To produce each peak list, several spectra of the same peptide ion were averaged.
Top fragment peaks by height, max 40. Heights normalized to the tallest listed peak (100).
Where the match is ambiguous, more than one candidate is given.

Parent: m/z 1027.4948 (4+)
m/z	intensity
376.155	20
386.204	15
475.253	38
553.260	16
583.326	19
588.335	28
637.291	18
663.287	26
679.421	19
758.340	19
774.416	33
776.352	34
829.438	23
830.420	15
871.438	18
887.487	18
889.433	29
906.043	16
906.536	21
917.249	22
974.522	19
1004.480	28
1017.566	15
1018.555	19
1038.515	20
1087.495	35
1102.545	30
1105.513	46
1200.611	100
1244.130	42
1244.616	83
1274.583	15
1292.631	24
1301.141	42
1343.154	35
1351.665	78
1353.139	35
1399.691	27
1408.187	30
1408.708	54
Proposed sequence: M(+15.99)LDTADLLDTWLTN(+0.98)SPVQMEDEQREALSLWLAEQK, very likely
Modifications: oxidation on M1 and deamidation on N14
Molecular formula: C178H280N44O63S2
Explained intensity: 67%
Backbone bonds with an ion: 16 of 34
Protein: Uncharacterized protein YebG (yebG, P0ACY9)
Labelled peaks:
376.155	20	b3
386.204	15	y3-H2O
475.253	38	y4
553.260	16	none
583.326	19	none
588.335	28	y5
637.291	18	none
663.287	26	b6
679.421	19	none
758.340	19	b7-H2O
774.416	33	y6
776.352	34	b7
829.438	23	none
830.420	15	none
871.438	18	b8-H2O
887.487	18	y7
889.433	29	b8
906.043	16	none
906.536	21	none
917.249	22	none
974.522	19	y8
1004.480	28	b9
1017.566	15	none
1018.555	19	none
1038.515	20	y17++
1087.495	35	b10-H2O
1102.545	30	y18++
1105.513	46	b10
1200.611	100	y20++
1244.130	42	y21++
1244.616	83	y32+++
1274.583	15	none
1292.631	24	y22-H2O++
1301.141	42	none
1343.154	35	y23-H2O++
1351.665	78	none
1353.139	35	none
1399.691	27	y24-H2O++
1408.187	30	none
1408.708	54	y24++

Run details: The biological material was derived from Escherichia coli. Frag. method: HCD.